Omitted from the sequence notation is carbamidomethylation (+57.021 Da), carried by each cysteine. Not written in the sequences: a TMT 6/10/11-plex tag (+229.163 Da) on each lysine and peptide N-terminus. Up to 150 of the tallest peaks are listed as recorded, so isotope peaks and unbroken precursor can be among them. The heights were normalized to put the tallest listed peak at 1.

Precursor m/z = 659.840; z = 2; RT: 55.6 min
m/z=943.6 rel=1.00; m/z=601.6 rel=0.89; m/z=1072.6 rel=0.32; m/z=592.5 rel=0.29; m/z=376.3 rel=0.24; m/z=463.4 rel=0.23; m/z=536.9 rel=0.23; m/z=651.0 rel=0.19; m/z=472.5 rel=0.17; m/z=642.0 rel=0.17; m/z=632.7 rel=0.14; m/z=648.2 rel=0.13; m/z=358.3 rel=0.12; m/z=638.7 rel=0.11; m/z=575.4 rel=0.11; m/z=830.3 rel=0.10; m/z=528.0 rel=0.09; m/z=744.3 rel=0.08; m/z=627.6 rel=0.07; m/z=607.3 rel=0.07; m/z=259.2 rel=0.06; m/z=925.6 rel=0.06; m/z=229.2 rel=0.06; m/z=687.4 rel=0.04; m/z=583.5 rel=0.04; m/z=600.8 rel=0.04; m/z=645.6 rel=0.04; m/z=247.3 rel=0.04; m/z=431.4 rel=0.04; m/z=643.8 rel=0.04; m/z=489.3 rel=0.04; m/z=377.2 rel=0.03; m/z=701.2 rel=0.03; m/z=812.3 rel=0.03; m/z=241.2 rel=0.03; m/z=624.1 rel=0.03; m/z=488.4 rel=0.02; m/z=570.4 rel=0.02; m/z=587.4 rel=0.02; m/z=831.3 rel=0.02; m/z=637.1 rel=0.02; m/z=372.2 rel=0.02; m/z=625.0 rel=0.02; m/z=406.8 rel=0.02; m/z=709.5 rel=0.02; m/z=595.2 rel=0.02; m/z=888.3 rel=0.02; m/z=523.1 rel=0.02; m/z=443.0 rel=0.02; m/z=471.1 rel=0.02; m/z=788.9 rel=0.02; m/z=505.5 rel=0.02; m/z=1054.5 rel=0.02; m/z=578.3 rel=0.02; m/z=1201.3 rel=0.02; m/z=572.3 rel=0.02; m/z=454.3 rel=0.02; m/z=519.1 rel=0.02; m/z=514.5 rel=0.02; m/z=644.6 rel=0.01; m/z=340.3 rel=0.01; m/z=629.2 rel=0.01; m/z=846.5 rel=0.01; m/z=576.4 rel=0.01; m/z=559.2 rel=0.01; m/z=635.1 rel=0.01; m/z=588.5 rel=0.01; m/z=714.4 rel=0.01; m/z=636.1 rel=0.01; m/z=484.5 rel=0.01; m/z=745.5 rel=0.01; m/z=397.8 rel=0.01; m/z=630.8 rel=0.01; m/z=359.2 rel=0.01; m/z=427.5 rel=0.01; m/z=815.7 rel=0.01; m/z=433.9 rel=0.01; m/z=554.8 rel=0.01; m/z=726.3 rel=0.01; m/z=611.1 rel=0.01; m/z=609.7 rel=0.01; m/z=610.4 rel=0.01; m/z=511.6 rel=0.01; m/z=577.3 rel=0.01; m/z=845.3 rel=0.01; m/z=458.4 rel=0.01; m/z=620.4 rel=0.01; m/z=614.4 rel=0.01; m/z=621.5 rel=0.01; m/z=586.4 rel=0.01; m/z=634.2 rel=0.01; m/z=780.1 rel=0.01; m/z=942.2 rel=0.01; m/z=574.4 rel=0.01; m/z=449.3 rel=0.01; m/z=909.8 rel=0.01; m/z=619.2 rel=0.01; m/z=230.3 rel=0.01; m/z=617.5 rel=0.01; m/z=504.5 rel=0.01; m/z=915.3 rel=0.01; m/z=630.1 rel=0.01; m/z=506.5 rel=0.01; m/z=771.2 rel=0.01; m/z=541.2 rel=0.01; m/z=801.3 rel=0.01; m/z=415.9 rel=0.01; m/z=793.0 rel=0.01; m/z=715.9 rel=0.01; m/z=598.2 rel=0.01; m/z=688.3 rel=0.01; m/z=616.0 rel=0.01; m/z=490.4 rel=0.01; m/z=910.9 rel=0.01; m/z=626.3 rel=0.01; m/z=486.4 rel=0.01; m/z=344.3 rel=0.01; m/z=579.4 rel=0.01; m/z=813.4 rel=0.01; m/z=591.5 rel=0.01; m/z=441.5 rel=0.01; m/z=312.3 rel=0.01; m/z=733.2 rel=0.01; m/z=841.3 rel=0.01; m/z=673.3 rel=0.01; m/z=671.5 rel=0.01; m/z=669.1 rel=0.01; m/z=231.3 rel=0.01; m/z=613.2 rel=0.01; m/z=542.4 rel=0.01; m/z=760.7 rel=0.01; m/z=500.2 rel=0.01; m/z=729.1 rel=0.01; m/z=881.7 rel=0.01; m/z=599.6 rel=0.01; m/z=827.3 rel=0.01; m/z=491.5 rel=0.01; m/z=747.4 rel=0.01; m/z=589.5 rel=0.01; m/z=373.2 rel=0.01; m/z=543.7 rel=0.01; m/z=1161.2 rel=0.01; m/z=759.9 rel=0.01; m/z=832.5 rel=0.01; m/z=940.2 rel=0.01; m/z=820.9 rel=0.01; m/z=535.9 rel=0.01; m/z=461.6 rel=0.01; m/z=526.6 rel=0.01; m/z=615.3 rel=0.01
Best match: GGSGSGPTIEEV (99%)
Chemical formula: C52[13C]4H92N13[15N]O22
Explained intensity: 37%
Protein: Heat shock 70 kDa protein 1A (HSPA1A, P0DMV8)
Protein positions: 629-640
Taxon: Homo sapiens
Cleavage: one end was not made by the enzyme
Stretches of unproven order: G1-S3, P7-T8, E11-V12
Peak labels:
247.3  y2
376.3  y3
489.3  y4
687.4  y6
744.3  y7
431.4  b3
488.4  b4
575.4  b5
943.6  b9
1072.6  b10
229.2  y2-H2O
358.3  y3-H2O
925.6  b9-H2O
259.2  a1
651.0  p-H2O^2
359.2  y3-H2O+i
377.2  y3+i
490.4  y4+i
576.4  b5+i
688.3  y6+i
745.5  y7+i

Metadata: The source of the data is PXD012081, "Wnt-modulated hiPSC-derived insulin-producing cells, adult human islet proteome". The sample was obtained from Homo sapiens. Sample details: run type: fraction series; material: hiPSC-derived pancreatic endocrine cells and adult pancreatic islets (mixed in TMT pool); extract: basic pH reversed-phase peptide fraction. Digestion was done with trypsin. Run on Orbitrap Fusion, fragmented with CID. Expect fragment mass errors of up to 0.5 m/z.